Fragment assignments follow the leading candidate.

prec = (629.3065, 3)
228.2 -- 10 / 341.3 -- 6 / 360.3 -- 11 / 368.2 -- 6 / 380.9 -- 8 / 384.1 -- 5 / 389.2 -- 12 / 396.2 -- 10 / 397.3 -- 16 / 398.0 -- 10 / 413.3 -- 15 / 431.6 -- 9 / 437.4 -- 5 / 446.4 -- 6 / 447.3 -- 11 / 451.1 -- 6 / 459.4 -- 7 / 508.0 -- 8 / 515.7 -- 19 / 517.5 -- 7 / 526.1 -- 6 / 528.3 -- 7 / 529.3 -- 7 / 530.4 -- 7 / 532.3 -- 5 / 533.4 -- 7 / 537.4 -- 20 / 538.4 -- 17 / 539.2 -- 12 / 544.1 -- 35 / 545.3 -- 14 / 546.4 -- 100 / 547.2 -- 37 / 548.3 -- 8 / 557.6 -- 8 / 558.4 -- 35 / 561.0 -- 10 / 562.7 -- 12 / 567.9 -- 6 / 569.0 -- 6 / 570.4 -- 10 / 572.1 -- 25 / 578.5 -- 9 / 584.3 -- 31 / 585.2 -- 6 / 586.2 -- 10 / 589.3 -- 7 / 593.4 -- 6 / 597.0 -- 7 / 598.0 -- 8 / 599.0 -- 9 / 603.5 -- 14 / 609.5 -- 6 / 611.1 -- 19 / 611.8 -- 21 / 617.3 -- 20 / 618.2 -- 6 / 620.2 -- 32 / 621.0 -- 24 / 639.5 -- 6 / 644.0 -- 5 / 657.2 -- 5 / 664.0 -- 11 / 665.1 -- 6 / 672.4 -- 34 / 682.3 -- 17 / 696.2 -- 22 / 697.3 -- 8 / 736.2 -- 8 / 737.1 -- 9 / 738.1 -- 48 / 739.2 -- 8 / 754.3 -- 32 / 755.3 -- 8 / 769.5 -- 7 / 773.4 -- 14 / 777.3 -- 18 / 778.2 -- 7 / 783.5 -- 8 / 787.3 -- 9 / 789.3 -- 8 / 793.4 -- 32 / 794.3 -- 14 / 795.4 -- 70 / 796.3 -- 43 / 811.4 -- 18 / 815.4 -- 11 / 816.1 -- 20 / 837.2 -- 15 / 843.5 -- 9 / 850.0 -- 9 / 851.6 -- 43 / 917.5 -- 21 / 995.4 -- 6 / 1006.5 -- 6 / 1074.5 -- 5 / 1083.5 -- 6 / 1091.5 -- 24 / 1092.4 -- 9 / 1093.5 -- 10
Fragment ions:
y10^2+ 546.4
b8 795.4
b8 iso1 796.3
y7 793.4
y10 1091.5
y6 696.2
b7 682.3
y7^2+ 397.3
y7 iso1 794.3
b11 1093.5
y10 iso1 1092.4
y6 iso1 697.3
y5 639.5
b10 1006.5
y3 451.1
Match: THSPASTLPNSPGSTFER
How sure: secure, 99%
PTMs: none; Molecular formula: C80H124N24O29; Precursor error: +0.6 ppm; Matched intensity: 26%; Bonds covered: 7 of 17; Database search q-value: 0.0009; Source protein: Collagen alpha-1(XVII) chain (Col17a1, Q07563); Position in protein: 83-100; Measured neutral mass: 1884.898 Da; Order taken from the database: T1-T7, P9-N10, S14-T15, F16-R18

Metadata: Source organism: Mus musculus. Conditions of this sample: treatment: pulsed SILAC heavy lysine diet. Cleaved with trypsin. The method of fragmentation was CID. Expect fragment mass errors of up to 0.5 m/z.